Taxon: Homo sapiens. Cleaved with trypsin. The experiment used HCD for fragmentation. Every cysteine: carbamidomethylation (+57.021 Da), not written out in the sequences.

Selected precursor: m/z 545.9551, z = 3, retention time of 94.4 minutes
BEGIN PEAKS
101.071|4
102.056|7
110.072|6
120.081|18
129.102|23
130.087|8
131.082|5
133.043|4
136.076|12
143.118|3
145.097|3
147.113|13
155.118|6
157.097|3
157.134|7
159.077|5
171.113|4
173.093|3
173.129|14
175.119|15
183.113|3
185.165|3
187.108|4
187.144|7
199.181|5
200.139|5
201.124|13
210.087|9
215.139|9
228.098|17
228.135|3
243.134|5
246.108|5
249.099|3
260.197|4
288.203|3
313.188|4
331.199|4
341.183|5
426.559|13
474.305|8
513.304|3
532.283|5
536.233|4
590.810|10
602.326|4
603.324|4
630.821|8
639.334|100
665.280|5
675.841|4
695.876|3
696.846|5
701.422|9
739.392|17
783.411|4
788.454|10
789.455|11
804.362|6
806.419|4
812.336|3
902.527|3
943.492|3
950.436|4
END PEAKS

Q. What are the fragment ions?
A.
175.119	y1 +R
288.203	y2 +I
474.305	y4 +SV
590.810	y10++
639.334	y11++ +P
695.876	y12++ +I
739.392	y13++ +S
159.077	b2 +AS
246.108	b3 +S
943.492	y8-NH3
630.821	y11-NH3++
228.098	b3-H2O
341.183	b4-H2O
131.082	a2
173.129	internal SI-CO
183.113	internal SI-H2O
187.108	internal SV
201.124	internal SI
136.076	immonium Y

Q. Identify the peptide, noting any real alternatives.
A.
- ASSIPGYNRTDSVIR - 99%

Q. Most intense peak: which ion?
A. m/z 639.334 corresponds to y11++, i.e. the last 11 residues (PGYNRTDSVIR), charge 2+.

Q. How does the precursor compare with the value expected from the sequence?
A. The mass error is +3.6 ppm, as the calculated m/z is 545.9532.